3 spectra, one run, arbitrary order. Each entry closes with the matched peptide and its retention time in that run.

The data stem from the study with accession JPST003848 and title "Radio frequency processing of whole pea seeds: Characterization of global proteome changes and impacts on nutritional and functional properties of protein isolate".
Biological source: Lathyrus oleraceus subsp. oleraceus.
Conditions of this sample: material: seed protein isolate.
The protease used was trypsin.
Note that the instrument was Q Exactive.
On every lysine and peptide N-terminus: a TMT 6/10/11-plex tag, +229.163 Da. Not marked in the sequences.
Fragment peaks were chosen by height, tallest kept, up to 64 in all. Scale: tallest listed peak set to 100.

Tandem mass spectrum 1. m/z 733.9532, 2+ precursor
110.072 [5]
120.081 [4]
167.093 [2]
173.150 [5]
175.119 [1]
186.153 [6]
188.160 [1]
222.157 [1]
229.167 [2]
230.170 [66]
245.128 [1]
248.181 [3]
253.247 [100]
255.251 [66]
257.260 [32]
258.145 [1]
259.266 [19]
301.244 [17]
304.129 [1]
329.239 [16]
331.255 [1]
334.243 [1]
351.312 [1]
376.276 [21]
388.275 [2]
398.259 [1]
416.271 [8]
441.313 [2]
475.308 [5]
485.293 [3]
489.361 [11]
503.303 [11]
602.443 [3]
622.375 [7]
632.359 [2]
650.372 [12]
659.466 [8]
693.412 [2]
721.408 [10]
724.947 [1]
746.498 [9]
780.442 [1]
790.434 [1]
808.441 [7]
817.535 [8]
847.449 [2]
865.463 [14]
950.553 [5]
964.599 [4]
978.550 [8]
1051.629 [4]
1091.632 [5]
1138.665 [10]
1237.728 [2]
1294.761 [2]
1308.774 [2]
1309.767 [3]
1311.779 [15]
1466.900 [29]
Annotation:
376.28,y1
489.36,y2
602.44,y3
659.47,y4
746.50,y5
817.54,y6
964.60,y7
1051.63,y8
1138.67,y9
329.24,b1
416.27,b2
503.30,b3
650.37,b4
721.41,b5
808.44,b6
865.46,b7
978.55,b8
1091.63,b9
398.26,b2-H2O
485.29,b3-H2O
632.36,b4-H2O
790.43,b6-H2O
847.45,b7-H2O
301.24,a1
388.28,a2
475.31,a3
622.38,a4
693.41,a5
780.44,a6
950.55,a8
724.95,precursor-H2O^2
1466.90,precursor
258.15,int SGL
120.08,imm(F)
230.17,intact tag
Ranked matches:
1. VSSFASGLLK - secure, 99%
tR = 63.2 min

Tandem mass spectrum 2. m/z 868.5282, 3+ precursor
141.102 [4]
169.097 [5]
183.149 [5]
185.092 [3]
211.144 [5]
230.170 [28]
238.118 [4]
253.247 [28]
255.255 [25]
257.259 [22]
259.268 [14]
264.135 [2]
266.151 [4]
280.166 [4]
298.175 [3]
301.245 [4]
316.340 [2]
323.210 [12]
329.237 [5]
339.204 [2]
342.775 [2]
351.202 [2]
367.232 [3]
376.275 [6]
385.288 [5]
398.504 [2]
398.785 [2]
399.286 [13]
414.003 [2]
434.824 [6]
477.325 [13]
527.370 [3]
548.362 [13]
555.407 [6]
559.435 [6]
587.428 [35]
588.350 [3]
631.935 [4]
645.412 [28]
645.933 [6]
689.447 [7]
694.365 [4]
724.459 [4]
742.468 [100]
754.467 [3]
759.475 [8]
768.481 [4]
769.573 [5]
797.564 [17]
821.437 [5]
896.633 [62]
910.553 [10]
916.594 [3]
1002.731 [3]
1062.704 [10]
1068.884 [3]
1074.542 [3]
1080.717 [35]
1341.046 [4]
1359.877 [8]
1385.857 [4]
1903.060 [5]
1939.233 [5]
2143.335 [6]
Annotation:
376.28,y1
477.33,y2
548.36,y3
645.41,y4
323.21,y4^2
742.47,y5
910.55,y7
587.43,b1
797.56,b3
399.29,b3^2
896.63,b4
1080.72,b6
645.93,b8^2
689.45,b9^2
768.48,b11^2
724.46,y5-H2O
1903.06,y18-NH3
1062.70,b6-H2O
1359.88,b9-H2O
759.48,b11-H2O^2
559.44,a1
769.57,a3
141.10,int PA-CO
169.10,int PA
183.15,int PL-CO
185.09,int PS
211.14,int PL
266.15,int PAP
280.17,int SPL-H2O
298.18,int SPL
230.17,intact tag
Ranked matches:
1. KPLVPSPLSASASPAPPATK - secure, 99%
tR = 55.8 min

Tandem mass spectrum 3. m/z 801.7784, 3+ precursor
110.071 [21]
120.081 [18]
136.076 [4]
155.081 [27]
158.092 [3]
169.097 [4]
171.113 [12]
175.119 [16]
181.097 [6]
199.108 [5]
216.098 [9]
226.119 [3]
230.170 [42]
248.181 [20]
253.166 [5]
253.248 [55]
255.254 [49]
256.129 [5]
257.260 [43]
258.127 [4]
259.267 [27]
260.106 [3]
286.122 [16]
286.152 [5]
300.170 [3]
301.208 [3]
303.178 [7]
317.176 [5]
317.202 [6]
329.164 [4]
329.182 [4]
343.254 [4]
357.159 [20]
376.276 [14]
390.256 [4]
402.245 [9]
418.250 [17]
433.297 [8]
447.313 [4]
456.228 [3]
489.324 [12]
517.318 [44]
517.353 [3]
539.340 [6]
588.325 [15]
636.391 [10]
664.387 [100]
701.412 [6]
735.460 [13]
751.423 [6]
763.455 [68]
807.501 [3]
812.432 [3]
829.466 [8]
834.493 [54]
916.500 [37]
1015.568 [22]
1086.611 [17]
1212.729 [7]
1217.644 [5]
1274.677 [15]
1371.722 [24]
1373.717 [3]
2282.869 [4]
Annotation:
175.12,y1
303.18,y2
402.25,y3
588.33,y4
701.41,y5
829.47,y6
916.50,y7
1015.57,y8
1086.61,y9
1217.64,y10
1274.68,y11
1371.72,y12
317.20,b1
418.25,b2
517.32,b3
664.39,b4
763.46,b5
834.49,b6
158.09,y1-NH3
286.15,y2-NH3
390.26,a2
489.32,a3
636.39,a4
735.46,a5
155.08,int PG
169.10,int AP
171.11,int VA
181.10,int PT-H2O
199.11,int PT
216.10,int SQ
256.13,int TPG
260.11,int GMA
286.12,int PGM
300.17,int IW
329.18,int SQI
357.16,int PGMA
456.23,int PGMAV
120.08,imm(F)
230.17,intact tag
Ranked matches:
1. STVFVAPTPGMAVSQIWVQR - secure, 99%
tR = 78.9 min